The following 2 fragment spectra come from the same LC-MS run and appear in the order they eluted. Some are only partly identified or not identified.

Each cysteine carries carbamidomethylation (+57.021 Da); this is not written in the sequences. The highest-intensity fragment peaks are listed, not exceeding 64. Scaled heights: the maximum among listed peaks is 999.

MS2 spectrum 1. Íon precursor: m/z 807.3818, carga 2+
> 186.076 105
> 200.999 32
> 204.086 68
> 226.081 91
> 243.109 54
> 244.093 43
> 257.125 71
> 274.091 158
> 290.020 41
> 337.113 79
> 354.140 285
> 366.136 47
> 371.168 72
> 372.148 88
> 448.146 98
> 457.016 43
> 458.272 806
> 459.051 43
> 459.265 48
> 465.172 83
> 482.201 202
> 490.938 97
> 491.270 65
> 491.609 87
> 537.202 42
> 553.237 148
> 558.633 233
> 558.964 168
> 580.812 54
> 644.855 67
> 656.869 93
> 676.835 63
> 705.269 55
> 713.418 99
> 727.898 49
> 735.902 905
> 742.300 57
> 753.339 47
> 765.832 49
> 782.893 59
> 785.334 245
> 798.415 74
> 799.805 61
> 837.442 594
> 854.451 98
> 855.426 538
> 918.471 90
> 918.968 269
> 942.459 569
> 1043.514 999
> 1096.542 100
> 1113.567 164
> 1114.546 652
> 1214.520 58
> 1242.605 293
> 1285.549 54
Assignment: ENQQATSGPNQ[+0.9840]PSVR, 60%; alternatively ENQQATSGPN[+0.9840]QPSVR, 35%
Identified fragments, taking the likeliest candidate: 226.081 -> b2-H2O, 243.109 -> int NQ, 244.093 -> b2, 257.125 -> int QQ, 354.140 -> b3-H2O, 371.168 -> int NQQ, 372.148 -> b3, 458.272 -> y4, 482.201 -> b4-H2O, 553.237 -> b5-H2O, 676.835 -> y13-H2O 2+, 742.300 -> b7-NH3, 798.415 -> y7, 855.426 -> y8, 942.459 -> y9, 1043.514 -> y10, 1096.542 -> y11-H2O, 1114.546 -> y11, 1242.605 -> y12

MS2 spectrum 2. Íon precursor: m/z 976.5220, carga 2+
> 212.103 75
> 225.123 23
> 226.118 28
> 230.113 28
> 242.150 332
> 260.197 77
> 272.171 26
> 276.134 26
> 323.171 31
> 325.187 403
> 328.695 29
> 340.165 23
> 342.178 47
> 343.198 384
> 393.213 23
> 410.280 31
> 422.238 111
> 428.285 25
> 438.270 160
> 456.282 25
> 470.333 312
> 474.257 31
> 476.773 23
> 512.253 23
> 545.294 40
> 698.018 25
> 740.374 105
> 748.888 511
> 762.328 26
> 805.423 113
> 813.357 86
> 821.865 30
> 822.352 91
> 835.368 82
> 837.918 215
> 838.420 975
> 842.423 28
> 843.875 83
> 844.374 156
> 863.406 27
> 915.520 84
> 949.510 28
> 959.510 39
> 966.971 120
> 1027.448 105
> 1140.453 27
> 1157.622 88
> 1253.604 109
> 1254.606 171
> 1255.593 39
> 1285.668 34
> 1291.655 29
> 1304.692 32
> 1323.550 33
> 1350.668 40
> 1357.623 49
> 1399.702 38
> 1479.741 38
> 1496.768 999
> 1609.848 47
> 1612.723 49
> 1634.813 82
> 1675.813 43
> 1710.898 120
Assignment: IQTLPNQNQSQ[+0.9840]TQPLLK, 75%; alternatively IQTLPNQNQSQTQ[+0.9840]PLLK, 20%
Identified fragments, taking the likeliest candidate: 212.103 -> int PN, 225.123 -> b2-NH3, 226.118 -> int QP, 230.113 -> int QT, 242.150 -> b2, 260.197 -> y2, 325.187 -> b3-H2O, 343.198 -> b3, 428.285 -> a4, 438.270 -> b4-H2O, 456.282 -> b4, 470.333 -> y4, 740.374 -> y13-NH3 2+, 748.888 -> y13 2+, 805.423 -> y14 2+, 915.520 -> y8, 1157.622 -> y10, 1253.604 -> b11, 1285.668 -> y11, 1399.702 -> y12, 1479.741 -> y13-NH3, 1496.768 -> y13, 1609.848 -> y14, 1675.813 -> b15-NH3, 1710.898 -> y15

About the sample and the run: Sample organism: Homo sapiens. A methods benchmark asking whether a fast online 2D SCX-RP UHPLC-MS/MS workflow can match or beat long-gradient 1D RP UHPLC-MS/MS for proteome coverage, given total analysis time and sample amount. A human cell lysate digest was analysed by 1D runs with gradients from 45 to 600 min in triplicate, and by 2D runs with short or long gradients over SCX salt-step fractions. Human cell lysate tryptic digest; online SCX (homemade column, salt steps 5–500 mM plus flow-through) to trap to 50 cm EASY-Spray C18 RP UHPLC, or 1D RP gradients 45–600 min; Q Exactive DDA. The sample: run type: fraction series; material: cell lysate tryptic digest; method: 2D SCX-RP UHPLC-MS/MS, long gradients; fraction: SCX 20 mM salt step. The proteins had been digested by trypsin. Fragmentation technique: HCD.